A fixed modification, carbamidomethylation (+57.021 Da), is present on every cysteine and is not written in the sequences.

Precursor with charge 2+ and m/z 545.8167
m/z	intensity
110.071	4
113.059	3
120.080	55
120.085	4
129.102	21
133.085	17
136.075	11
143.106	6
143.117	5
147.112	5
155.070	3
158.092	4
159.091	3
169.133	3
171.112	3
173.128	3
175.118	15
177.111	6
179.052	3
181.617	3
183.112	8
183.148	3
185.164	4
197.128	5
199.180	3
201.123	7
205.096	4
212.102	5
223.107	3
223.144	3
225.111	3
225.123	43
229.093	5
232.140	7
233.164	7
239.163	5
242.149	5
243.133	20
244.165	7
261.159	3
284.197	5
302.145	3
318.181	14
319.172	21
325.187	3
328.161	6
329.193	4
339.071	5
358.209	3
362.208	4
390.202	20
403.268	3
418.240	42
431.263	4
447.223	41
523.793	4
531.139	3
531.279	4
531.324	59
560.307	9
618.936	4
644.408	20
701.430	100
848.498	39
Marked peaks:
175.118: y1 +R
232.140: y2 +G
319.172: y3 +S
418.240: y4 +V
531.324: y5 +I
644.408: y6 +L
701.430: y7 +G
848.498: y8 +F
243.133: b2 +[+42.0106]-SL
390.202: b3 +F
447.223: b4 +G
560.307: b5 +L
158.092: y1-NH3
302.145: y3-NH3
225.123: b2-H2O
362.208: a3
143.117: GL-CO internal
171.112: GL internal
205.096: FG internal
233.164: LF-CO internal
261.159: LF internal
284.197: GLI internal
318.181: LFG internal
431.263: LFGL internal
120.080: immonium F
Peptide call: [+42.0106]-SLFGLIVSGR (99%)
Modified residues: acetylation on the N-terminus; Precursor mass error: +0.6 ppm; Bond coverage: 8 of 9; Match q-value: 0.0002; Precursor neutral mass: 1089.619 Da

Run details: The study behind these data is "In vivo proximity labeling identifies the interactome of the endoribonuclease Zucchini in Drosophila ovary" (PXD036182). Taxonomy: Drosophila melanogaster. Recorded for this sample: material: ovary; genotype: transgenic Zucchini-TurboID; treatment: bait: Zucchini-TurboID; extract: streptavidin-enriched biotinylated peptides. Proteins were proteolysed with trypsin. The instrument in this experiment was Orbitrap Eclipse; ions were fragmented by HCD.